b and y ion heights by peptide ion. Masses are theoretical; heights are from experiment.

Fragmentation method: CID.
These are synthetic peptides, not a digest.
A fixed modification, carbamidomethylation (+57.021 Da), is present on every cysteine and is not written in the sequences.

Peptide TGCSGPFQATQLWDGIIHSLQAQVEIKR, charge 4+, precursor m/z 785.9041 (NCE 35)
941.503 <100> (y25+++);
912.492 <70> (y24+++);
893.485 <59> (y23+++);
947.021 <42> (y16++);
853.981 <23> (y15++);
1003.563 <20> (y17++);
994.847 <19> (y26+++);
796.468 <12> (y14++);
769.425 <11> (y20+++);
531.314 <9> (y14+++);
906.377 <9> (b9);
1067.592 <9> (y18++);
1118.116 <9> (y19++);
631.683 <8> (y16+++);
711.415 <7> (y12++);
1153.634 <7> (y20++);
772.468 <6> (y6);
1013.854 <6> (y27+++);
669.378 <5> (y17+++);
712.064 <4> (y18+++);
861.134 <4> (y22+++);
989.499 <4> (b27+++);
319.107 <3> (b3);
545.341 <3> (y4);
644.409 <3> (y5);
654.873 <3> (y11++);
812.112 <3> (y21+++);
971.563 <3> (y8);
1007.425 <3> (b10);
1135.484 <3> (b11);
1217.664 <3> (y21++);
1248.568 <3> (b12);
463.161 <2> (b5);
586.343 <2> (y10++);
707.282 <2> (b7);
767.957 <2> (y13++);
835.340 <2> (b8);
843.505 <2> (y7);
1085.523 <2> (b20++);
1249.100 <2> (b23++);
406.139 <1> (b4);
416.298 <1> (y3);
569.656 <1> (y15+++);
985.465 <1> (b18++)

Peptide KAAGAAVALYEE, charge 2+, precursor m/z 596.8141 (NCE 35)
753.462 <100> (b9);
916.525 <97> (b10);
569.341 <63> (b7);
440.166 <57> (y3);
523.287 <55> (b11++);
1045.568 <43> (b11);
624.288 <36> (y5);
553.250 <29> (y4);
640.378 <25> (b8);
277.103 <19> (y2);
458.766 <14> (b10++);
470.272 <14> (b6);
399.235 <13> (b5);
794.393 <12> (y7);
723.356 <11> (y6);
922.452 <5> (y9);
271.176 <3> (b3);
993.489 <3> (y10);
328.198 <1> (b4);
377.235 <1> (b9++);
865.430 <1> (y8)

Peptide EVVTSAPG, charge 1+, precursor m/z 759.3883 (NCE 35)
587.304 <100> (b6);
516.266 <2> (b5);
429.234 <1> (b4);
432.209 <1> (y5);
531.277 <1> (y6)

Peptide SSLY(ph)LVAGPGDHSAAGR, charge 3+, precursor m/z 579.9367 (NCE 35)
462.718 <100> (y10++);
498.236 <47> (y11++);
725.827 <42> (y14++);
547.771 <18> (y12++);
814.375 <18> (b7);
782.369 <17> (y15++);
434.207 <15> (y9++);
604.313 <15> (y13++);
531.185 <6> (b4);
743.338 <6> (b6);
753.835 <5> (b15++);
357.170 <4> (y7++);
644.269 <4> (b5);
598.306 <2> (y6);
871.396 <2> (b8);
299.656 <1> (y6++);
374.215 <1> (y4);
461.247 <1> (y5);
718.316 <1> (b14++);
924.428 <1> (y10)

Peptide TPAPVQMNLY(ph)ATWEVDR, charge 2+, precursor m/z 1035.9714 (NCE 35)
901.403 <100> (y14++);
936.921 <64> (y15++);
852.876 <47> (y13++);
1346.578 <41> (y10);
1477.618 <37> (y11);
1119.451 <28> (y8);
876.421 <20> (y7);
1232.535 <19> (y9);
704.336 <14> (y5);
985.448 <14> (y16++);
805.384 <13> (y6);
518.257 <12> (y4);
839.408 <7> (b8);
952.492 <7> (b9);
1896.824 <7> (b16);
1801.798 <6> (y14);
466.266 <5> (b5);
594.325 <5> (b6);
725.365 <5> (b7);
1195.522 <5> (b10);
389.214 <4> (y3);
803.342 <4> (y12++);
1266.559 <4> (b11);
1872.835 <4> (y15);
739.313 <3> (y11++);
1553.686 <3> (b13);
1682.728 <3> (b14);
560.229 <2> (y8++);
616.771 <2> (y9++);
673.792 <2> (y10++);
1367.607 <2> (b12);
1605.677 <2> (y12);
1704.745 <2> (y13);
1781.797 <2> (b15)

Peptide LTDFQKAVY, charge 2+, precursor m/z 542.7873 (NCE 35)
903.493 <100> (b8);
452.250 <32> (b8++);
182.081 <31> (y1);
870.436 <26> (y7);
804.425 <25> (b7);
281.150 <8> (y2);
402.716 <8> (b7++);
215.139 <7> (b2);
605.293 <7> (b5);
608.340 <6> (y5);
480.282 <5> (y4);
755.409 <5> (y6);
733.388 <4> (b6);
330.166 <3> (b3);
477.234 <3> (b4);
971.483 <2> (y8);
435.721 <1> (y7++);
486.245 <1> (y8++)

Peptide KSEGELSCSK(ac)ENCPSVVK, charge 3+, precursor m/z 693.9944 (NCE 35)
967.435 <100> (b17++);
529.334 <47> (y5);
917.901 <47> (b16++);
776.324 <46> (b13++);
932.451 <39> (y8);
803.408 <35> (y7);
639.288 <27> (b11++);
675.313 <26> (y11++);
644.325 <18> (b6);
574.766 <17> (b10++);
891.388 <15> (b8);
718.829 <14> (y12++);
932.924 <14> (y16++);
595.298 <13> (y10++);
246.181 <12> (y2);
731.357 <11> (b7);
775.371 <11> (y13++);
531.241 <10> (b5);
551.782 <10> (y9++);
868.367 <9> (b15++);
402.198 <7> (b4);
978.420 <7> (b9);
1148.525 <7> (b10);
345.177 <5> (b3);
432.282 <5> (y4);
1277.568 <5> (b11);
824.851 <4> (b14++);
1102.556 <4> (y9);
446.197 <3> (b8++);
976.440 <3> (y17++);
1189.588 <3> (y10);
466.729 <2> (y8++);
839.892 <2> (y14++);
366.182 <1> (b7++);
489.713 <1> (b9++);
1551.641 <1> (b13)

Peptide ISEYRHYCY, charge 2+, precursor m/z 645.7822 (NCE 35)
555.245 <100> (b8++);
949.453 <45> (b7);
589.240 <44> (y8++);
786.389 <36> (b6);
342.112 <28> (y2);
545.724 <23> (y7++);
961.398 <14> (y6);
1090.441 <11> (y7);
505.175 <10> (y3);
798.335 <10> (y5);
475.230 <8> (b7++);
481.203 <8> (y6++);
325.169 <7> (b5++);
1177.473 <6> (y8);
201.123 <2> (b2);
393.698 <2> (b6++);
649.330 <2> (b5);
399.671 <1> (y5++)